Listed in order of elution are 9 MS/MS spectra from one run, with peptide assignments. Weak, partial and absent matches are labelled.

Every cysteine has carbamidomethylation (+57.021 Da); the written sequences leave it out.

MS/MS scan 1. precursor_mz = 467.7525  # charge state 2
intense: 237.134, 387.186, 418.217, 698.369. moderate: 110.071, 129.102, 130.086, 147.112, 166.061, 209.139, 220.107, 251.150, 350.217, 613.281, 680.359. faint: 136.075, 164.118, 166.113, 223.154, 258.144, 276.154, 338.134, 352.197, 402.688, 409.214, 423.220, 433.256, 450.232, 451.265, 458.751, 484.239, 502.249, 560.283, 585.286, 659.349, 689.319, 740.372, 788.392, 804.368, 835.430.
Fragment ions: 110.071 [imm(H)], 129.102 [y1-H2O], 130.086 [y1-NH3], 147.112 [y1], 209.139 [a2], 223.154 [int(HL-CO)], 237.134 [b2], 251.150 [int(HL)], 258.144 [y2-H2O], 276.154 [y2], 338.134 [int(PE[Dehydrated]E)], 350.217 [b3], 352.197 [int(HLT)], 387.186 [y3], 409.214 [y7-H2O(2+)], 418.217 [y7(2+)], 423.220 [int(LTPE[Dehydrated])], 433.256 [b4-H2O], 451.265 [b4], 458.751 [prec-H2O(2+)], 484.239 [y4], 585.286 [y5], 659.349 [b6], 680.359 [y6-H2O], 698.369 [y6], 788.392 [b7], 835.430 [y7]
Top hit: VHLTPE[Dehydrated]EK
ID confidence: 0.50
Other candidates: VHLT[Dehydrated]PEEK 0.35
Same sequence; the site is what is uncertain.

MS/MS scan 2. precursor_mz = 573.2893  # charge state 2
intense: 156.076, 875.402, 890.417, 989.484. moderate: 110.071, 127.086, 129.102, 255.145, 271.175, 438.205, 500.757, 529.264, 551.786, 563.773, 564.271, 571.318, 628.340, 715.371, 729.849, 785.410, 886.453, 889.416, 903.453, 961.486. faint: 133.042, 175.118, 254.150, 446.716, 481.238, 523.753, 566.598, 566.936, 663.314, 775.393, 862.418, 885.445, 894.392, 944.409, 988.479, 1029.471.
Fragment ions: 133.042 [imm(C(cam))], 175.118 [y1], 254.150 [b2-NH3], 271.175 [b2], 438.205 [y8(2+)], 523.753 [y9(2+)], 571.318 [y5], 628.340 [y6], 715.371 [y7], 875.402 [y8], 1029.471 [y9-NH3]
Top hit: VK[Carbamyl]CSGPGLER
ID confidence: 0.90
From protein: Filamin-A (FLNA, P21333)

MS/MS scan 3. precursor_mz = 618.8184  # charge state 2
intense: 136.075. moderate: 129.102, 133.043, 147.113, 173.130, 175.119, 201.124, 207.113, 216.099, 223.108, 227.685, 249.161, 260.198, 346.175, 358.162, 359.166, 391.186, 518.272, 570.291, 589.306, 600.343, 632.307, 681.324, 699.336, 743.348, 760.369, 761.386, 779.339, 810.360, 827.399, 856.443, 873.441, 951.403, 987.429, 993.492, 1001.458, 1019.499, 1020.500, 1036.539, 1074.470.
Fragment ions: 136.075 [imm(Y)], 173.130 [a2], 175.119 [y1], 201.124 [b2], 346.175 [b3-H2O], 518.272 [y4], 632.307 [y5], 743.348 [y6-NH3], 760.369 [y6], 856.443 [y7-NH3], 873.441 [y7], 1019.499 [y8-NH3]
Top hit: VTYLQNGK[Carbamyl]DR
ID confidence: 0.90
From protein: Low affinity immunoglobulin gamma Fc region receptor III-B (FCGR3B, O75015)

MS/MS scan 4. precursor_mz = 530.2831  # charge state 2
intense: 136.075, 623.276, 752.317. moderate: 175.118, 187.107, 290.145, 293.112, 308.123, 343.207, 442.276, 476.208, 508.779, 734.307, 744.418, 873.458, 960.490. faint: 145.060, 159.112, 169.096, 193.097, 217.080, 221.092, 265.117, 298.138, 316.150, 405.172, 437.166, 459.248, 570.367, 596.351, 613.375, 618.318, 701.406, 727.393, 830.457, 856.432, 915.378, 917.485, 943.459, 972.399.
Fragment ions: 159.112 [a2], 169.096 [b2-H2O], 187.107 [b2], 298.138 [b3-H2O], 316.150 [b3], 343.207 [y3], 442.276 [y4], 596.351 [y5-NH3], 613.375 [y5], 727.393 [y6-NH3], 744.418 [y6], 856.432 [b7-NH3], 873.458 [b7], 943.459 [y8-NH3], 960.490 [y8]
Top hit: VSEMK[Carbamyl]VRPA
ID confidence: 0.90

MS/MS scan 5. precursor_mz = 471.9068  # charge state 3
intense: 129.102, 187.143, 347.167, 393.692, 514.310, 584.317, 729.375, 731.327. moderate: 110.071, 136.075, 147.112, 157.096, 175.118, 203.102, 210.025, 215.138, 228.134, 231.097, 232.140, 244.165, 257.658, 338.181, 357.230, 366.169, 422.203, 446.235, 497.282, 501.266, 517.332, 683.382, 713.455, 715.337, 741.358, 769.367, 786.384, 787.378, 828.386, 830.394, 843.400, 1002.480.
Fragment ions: 175.118 [y1], 232.140 [y2], 347.167 [y3], 366.169 [y7(2+)], 446.235 [y4], 584.317 [b5], 683.382 [b6], 731.327 [y7], 830.394 [y8], 1002.480 [y10]
Top hit: KPWTAVD[Dehydrated]TSVDGR
ID confidence: 0.35
Other candidates: KPWTAVDT[Dehydrated]SVDGR 0.30; KPWTAVDTS[Dehydrated]VDGR 0.20
Same sequence; the site is what is uncertain.
From protein: Cation-independent mannose-6-phosphate receptor (IGF2R, P11717)

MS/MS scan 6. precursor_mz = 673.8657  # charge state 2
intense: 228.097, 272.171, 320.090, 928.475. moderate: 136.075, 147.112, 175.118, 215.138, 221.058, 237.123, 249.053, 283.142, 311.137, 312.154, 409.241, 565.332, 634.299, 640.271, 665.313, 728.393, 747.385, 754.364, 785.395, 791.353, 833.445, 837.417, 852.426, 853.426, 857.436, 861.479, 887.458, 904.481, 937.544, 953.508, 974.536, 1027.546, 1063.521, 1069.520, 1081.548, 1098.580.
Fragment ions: 175.118 [y1], 312.154 [b3-H2O], 833.445 [y7], 887.458 [b8], 904.481 [y8]
Top hit: ESILADK[Carbamyl]SLATR
ID confidence: 0.30

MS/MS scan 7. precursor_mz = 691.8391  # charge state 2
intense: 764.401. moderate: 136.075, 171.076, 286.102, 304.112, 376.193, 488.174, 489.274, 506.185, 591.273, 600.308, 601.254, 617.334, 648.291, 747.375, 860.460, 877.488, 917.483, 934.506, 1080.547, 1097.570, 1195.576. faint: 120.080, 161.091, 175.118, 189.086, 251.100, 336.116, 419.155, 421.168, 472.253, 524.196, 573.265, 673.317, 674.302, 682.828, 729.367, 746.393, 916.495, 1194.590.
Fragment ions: 120.080 [imm(F)], 136.075 [imm(Y)], 161.091 [a2], 171.076 [b2-H2O], 175.118 [y1], 189.086 [b2], 286.102 [b3], 376.193 [y3], 419.155 [int(TD[Dehydrated]YG)], 472.253 [y4-NH3], 488.174 [b5-H2O], 489.274 [y4], 506.185 [b5], 600.308 [y5-NH3], 601.254 [b6-H2O], 617.334 [y5], 682.828 [prec-H2O(2+)], 746.393 [y6-H2O], 747.375 [y6-NH3], 764.401 [y6], 860.460 [y7-NH3], 877.488 [y7], 916.495 [y8-H2O], 917.483 [y8-NH3], 934.506 [y8], 1080.547 [y9-NH3], 1097.570 [y9], 1194.590 [y10]
Top hit: STD[Dehydrated]YGIFQINSR
ID confidence: 0.85
From protein: Lysozyme C (LYZ, P61626)

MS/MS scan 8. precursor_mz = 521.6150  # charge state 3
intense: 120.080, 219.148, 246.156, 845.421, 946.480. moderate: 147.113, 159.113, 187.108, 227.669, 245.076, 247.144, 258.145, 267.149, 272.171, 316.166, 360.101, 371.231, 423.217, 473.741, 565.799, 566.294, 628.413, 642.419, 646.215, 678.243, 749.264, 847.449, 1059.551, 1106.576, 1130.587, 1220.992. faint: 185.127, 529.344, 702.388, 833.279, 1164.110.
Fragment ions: 120.080 [imm(F)], 159.113 [int(SV-CO)], 185.127 [int(AI)], 187.108 [int(SV)], 219.148 [a2], 247.144 [b2], 258.145 [int(SVA)], 272.171 [y2], 316.166 [b3-H2O], 371.231 [int(SVAI)], 423.217 [y7(2+)], 473.741 [y8(2+)], 565.799 [y10(2+)], 845.421 [y7], 946.480 [y8], 1059.551 [y9], 1130.587 [y10]
Top hit: VFSVAITPD[Dehydrated]HLEPR
ID confidence: 0.25
Other candidates: VFSVAITPDHLE[Dehydrated]PR 0.15
Same sequence; the site is what is uncertain.

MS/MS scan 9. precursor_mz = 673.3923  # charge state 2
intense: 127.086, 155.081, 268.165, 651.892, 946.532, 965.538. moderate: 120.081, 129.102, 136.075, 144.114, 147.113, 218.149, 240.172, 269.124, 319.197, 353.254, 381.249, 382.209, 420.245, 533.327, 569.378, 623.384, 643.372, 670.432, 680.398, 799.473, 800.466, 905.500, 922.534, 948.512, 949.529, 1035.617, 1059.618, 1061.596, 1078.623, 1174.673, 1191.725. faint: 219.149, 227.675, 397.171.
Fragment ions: 120.081 [imm(F)], 127.086 [a2], 129.102 [y1-H2O], 147.113 [y1], 155.081 [b2], 218.149 [y2], 240.172 [a3], 268.165 [b3], 319.197 [y3], 353.254 [a4], 381.249 [b4], 420.245 [y4], 533.327 [y5], 680.398 [y6], 948.512 [y8-NH3], 965.538 [y8], 1061.596 [y9-NH3], 1078.623 [y9], 1174.673 [y10-NH3]
Top hit: GPLLNK[Carbamyl]FLTTAK
ID confidence: 0.90
From protein: Complement C3 (C3, P01024)

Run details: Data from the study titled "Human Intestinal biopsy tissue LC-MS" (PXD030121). Derived from Homo sapiens. Proteomic analysis of colon biopsy tissue from ulcerative colitis patients, comparing responders and non-responders to infliximab, and severe versus mild disease without infliximab history. The aim is to identify candidate drug targets and predictors of non-response to infliximab. Conditions of this sample: material: colon biopsy tissue; clinical group: severe ulcerative colitis; treatment: none (no infliximab history). Enzyme used for proteolysis: trypsin. Acquisition: HCD on Orbitrap Exploris 480.